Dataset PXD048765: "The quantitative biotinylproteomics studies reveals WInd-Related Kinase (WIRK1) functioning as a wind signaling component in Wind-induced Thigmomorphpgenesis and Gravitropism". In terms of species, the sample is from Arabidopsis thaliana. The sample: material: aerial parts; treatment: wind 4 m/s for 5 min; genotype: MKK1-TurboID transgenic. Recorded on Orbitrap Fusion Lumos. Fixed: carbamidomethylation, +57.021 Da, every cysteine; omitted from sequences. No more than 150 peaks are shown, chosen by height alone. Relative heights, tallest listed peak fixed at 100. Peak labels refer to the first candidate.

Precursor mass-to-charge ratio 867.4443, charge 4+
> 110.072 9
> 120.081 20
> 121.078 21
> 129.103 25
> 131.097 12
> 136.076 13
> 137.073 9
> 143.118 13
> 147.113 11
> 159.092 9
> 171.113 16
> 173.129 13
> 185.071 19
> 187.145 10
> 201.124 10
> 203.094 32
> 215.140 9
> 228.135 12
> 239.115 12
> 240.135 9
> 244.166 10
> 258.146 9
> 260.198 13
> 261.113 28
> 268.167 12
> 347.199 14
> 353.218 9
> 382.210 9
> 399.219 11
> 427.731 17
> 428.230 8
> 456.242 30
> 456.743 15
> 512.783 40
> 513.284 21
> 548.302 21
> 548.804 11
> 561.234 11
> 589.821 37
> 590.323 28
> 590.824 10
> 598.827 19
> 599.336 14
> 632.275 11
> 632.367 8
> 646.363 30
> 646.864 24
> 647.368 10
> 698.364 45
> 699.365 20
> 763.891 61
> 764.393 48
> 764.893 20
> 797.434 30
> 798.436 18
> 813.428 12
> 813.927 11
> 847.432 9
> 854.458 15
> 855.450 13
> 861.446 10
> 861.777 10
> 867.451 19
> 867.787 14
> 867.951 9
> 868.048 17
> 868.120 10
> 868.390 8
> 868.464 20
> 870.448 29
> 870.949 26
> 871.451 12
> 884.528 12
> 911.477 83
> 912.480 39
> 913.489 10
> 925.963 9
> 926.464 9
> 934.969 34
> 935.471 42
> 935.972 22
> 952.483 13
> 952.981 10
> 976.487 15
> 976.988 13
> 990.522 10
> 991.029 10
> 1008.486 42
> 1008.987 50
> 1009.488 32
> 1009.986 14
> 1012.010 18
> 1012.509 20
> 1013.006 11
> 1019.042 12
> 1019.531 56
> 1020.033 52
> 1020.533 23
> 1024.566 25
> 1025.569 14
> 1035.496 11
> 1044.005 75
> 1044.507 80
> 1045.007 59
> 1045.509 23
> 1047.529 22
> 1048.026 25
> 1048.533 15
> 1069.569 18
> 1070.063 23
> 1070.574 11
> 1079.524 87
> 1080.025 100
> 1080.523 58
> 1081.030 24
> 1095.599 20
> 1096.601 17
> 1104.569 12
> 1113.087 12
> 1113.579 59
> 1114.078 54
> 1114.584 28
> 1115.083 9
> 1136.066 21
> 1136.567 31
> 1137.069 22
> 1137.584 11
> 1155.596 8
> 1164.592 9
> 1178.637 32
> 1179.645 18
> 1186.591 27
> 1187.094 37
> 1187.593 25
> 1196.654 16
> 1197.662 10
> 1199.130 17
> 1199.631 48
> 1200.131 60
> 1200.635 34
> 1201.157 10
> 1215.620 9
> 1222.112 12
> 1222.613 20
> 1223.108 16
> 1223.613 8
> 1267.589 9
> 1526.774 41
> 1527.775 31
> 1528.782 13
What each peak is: 110.072 = imm. H, 120.081 = imm. F, 129.103 = y1-H2O, 143.118 = int(GL-CO), 147.113 = y1, 171.113 = int(GL), 173.129 = int(TV-CO), 187.145 = int(TL-CO), 201.124 = int(TV), 215.140 = int(TL), 228.135 = int(GGL), 239.115 = b2, 260.198 = y2, 399.219 = b8^2, 427.731 = b9^2, 428.230 = b9^2+i, 456.242 = b10^2, 456.743 = b10^2+i, 512.783 = b11^2, 513.284 = b11^2+i, 548.302 = b12^2, 548.804 = b12^2+i, 589.821 = b13-H2O^2, 590.323 = b13-H2O^2+i, 590.824 = b13-H2O^2+2i, 598.827 = b13^2, 599.336 = b13^2+i, 646.363 = b14-H2O^2, 646.864 = b14-H2O^2+i, 647.368 = b14-H2O^2+2i, 698.364 = b7, 699.365 = b7+i, 763.891 = y13^2, 764.393 = y13^2+i, 764.893 = y13^2+2i, 797.434 = b8, 798.436 = b8+i, 813.428 = y14^2, 813.927 = y14^2+i, 854.458 = b9, 855.450 = b9+i, 861.446 = y15-H2O^2, 867.451 = parent^4, 870.448 = y15^2, 870.949 = y15^2+i, 871.451 = y15^2+2i, 884.528 = y7, 911.477 = b10, 912.480 = b10+i, 913.489 = b10+2i, 925.963 = y16-H2O^2, 926.464 = y16-H2O^2+i, 934.969 = y16^2, 935.471 = y16^2+i, 935.972 = y16^2+2i, 976.487 = y17-CH4SO^2, 976.988 = y17-CH4SO^2+i, 1008.486 = y17^2, 1008.987 = y17^2+i, 1009.488 = y17^2+2i, 1009.986 = y17^2+3i, 1012.010 = y18-CH4SO^2, 1012.509 = y18-CH4SO^2+i, 1013.006 = y18-CH4SO^2+2i, 1019.531 = b21^2, 1020.033 = b21^2+i, 1020.533 = b21^2+2i, 1024.566 = b11, 1025.569 = b11+i, 1035.496 = y18-NH3^2, 1044.005 = y18^2, 1044.507 = y18^2+i, 1045.007 = y18^2+2i, 1045.509 = y18^2+3i, 1047.529 = y19-CH4SO^2, 1048.026 = y19-CH4SO^2+i, 1048.533 = y19-CH4SO^2+2i, 1079.524 = y19^2, 1080.025 = y19^2+i, 1080.523 = y19^2+2i, 1081.030 = y19^2+3i, 1095.599 = b12, 1096.601 = b12+i, 1136.066 = y20^2, 1136.567 = y20^2+i, 1137.069 = y20^2+2i, 1137.584 = y20^2+3i, 1178.637 = b13-H2O, 1179.645 = b13-H2O+i, 1186.591 = y21^2, 1187.094 = y21^2+i, 1187.593 = y21^2+2i, 1196.654 = b13, 1197.662 = b13+i, 1215.620 = y10, 1222.112 = y22^2, 1222.613 = y22^2+i, 1223.108 = y22^2+2i, 1223.613 = y22^2+3i, 1526.774 = y13, 1527.775 = y13+i, 1528.782 = y13+2i
Peptide call: HTVFGGVVGGLATLAAM(+15.99)ENVPVDESDRPLEEIK
P(correct): 0.99
Calculated mass: 3465.7450 Da; Mass error: +0.9 ppm; Neutral mass: 3465.748 Da